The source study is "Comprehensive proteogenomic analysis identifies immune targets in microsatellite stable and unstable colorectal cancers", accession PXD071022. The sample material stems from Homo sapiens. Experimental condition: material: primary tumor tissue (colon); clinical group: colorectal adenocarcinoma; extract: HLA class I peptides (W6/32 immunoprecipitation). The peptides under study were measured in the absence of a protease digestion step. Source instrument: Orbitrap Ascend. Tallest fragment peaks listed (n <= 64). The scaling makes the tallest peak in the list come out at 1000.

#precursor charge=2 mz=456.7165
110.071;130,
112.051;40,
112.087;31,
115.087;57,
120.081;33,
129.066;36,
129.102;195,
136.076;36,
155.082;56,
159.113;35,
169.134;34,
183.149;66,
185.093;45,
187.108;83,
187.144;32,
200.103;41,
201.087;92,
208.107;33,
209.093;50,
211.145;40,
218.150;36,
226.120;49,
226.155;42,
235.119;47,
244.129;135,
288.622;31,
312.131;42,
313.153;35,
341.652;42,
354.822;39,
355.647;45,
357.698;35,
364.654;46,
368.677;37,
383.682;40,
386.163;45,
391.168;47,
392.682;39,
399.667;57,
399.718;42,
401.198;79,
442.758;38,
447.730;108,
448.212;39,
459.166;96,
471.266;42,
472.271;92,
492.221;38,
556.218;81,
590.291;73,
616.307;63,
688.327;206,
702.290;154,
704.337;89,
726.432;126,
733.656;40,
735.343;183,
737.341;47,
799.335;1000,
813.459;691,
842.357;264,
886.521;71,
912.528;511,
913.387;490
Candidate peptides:
* LPSSHM(+15.99)PGA - high
Elemental formula: C38H61N11O13S
Monoisotopic mass: 911.4171 Da
Precursor mass error: +1.5 ppm
Bonds covered: 5 of 8
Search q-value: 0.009
Protein match: Lymphocyte cytosolic protein 2 (LCP2, Q13094)
Residues: 355-363
Organism: Homo sapiens
Order taken from the database: S3-H5, G8-A9
Labelled peaks: 110.071 -> imm(H), 129.066 -> y2-H2O, 183.149 -> a2, 211.145 -> b2, 226.120 -> y3-H2O, 244.129 -> y3, 312.131 -> int. SSH, 383.682 -> b7²⁺, 391.168 -> y4, 459.166 -> int. SSHM(+15.99), 556.218 -> int. PSSHM(+15.99), 702.290 -> y7, 735.343 -> y8-CH4SO, 799.335 -> y8